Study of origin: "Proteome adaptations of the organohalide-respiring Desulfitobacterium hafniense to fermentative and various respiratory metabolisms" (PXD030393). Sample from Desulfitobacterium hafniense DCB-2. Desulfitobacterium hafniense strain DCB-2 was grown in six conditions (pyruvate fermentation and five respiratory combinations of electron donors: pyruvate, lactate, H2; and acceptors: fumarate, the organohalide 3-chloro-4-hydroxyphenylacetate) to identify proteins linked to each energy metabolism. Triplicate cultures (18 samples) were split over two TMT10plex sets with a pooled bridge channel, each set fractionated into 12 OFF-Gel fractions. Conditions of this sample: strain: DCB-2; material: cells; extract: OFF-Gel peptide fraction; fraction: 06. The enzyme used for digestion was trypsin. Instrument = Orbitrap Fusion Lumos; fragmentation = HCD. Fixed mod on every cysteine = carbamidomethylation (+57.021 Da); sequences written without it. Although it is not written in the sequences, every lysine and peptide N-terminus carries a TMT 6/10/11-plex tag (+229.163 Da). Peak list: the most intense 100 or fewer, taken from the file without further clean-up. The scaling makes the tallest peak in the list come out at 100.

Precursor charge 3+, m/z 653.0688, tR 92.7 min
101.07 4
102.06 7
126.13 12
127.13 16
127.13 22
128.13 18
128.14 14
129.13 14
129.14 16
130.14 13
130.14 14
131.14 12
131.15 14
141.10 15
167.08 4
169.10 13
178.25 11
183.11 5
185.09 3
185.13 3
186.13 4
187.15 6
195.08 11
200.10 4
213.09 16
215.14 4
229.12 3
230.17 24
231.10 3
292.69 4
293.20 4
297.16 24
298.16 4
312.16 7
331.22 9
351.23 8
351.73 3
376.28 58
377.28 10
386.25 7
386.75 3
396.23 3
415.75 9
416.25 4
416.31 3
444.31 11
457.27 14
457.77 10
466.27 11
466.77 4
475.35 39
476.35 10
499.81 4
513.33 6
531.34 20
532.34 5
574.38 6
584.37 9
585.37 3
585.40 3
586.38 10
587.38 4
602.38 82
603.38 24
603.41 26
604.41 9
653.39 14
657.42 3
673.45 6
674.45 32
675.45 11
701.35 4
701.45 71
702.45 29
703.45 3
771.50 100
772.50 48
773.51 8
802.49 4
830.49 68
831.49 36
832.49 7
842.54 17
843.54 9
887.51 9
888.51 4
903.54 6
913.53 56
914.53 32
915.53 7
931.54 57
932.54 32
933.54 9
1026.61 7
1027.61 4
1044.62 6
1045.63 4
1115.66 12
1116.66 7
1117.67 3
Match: TISAVETIAAPAQVK
Match confidence: almost certain, 99%
Calculated mass: 1956.1661 Da
Error: +9.4 ppm
Bonds covered: 14 of 14
From protein: Propeptide PepSY amd peptidase M4 (Dhaf_1316, B8G254)
Location: 37-51
Taxon: Desulfitobacterium hafniense
Neutral mass: 1956.185 Da
Matched peaks: 101.07 = immonium Q, 102.06 = immonium E, 126.13 = tag reporter, 127.13 = tag reporter, 127.13 = tag reporter, 128.13 = tag reporter, 128.14 = tag reporter, 129.13 = tag reporter, 129.14 = tag reporter, 130.14 = tag reporter, 130.14 = tag reporter, 131.14 = tag reporter, 131.15 = tag reporter, 141.10 = AP-CO internal, 169.10 = AP internal, 185.13 = IA internal, 187.15 = TI-CO internal, 200.10 = AQ internal, 213.09 = ET-H2O internal, 215.14 = TI internal, 229.12 = VE internal, 230.17 = tag ion, 231.10 = ET internal, 297.16 = PAQ internal, 298.16 = PAQ internal+i, 331.22 = b1, 376.28 = y1, 377.28 = y1+i, 386.25 = y5²⁺, 386.75 = y5²⁺+i, 396.23 = PAQV internal, 416.31 = a2, 444.31 = b2, 475.35 = y2, 476.35 = y2+i, 513.33 = b3-H2O, 531.34 = b3, 532.34 = b3+i, 574.38 = a4, 584.37 = b4-H2O, 585.37 = b4-H2O+i, 585.40 = y3-H2O, 586.38 = y3-NH3, 587.38 = y3-NH3+i, 602.38 = b4, 603.38 = b4+i, 603.41 = y3, 604.41 = y3+i, 657.42 = y4-NH3, 673.45 = a5, 674.45 = y4, 675.45 = y4+i, 701.45 = b5, 702.45 = b5+i, 703.45 = b5+2i, 771.50 = y5, 772.50 = y5+i, 773.51 = y5+2i, 802.49 = a6, 830.49 = b6, 831.49 = b6+i, 832.49 = b6+2i, 842.54 = y6, 843.54 = y6+i, 903.54 = a7, 913.53 = b7-H2O, 914.53 = b7-H2O+i, 915.53 = b7-H2O+2i, 931.54 = b7, 932.54 = b7+i, 933.54 = b7+2i, 1026.61 = b8-H2O, 1027.61 = b8-H2O+i, 1044.62 = b8, 1045.63 = b8+i, 1115.66 = b9, 1116.66 = b9+i, 1117.67 = b9+2i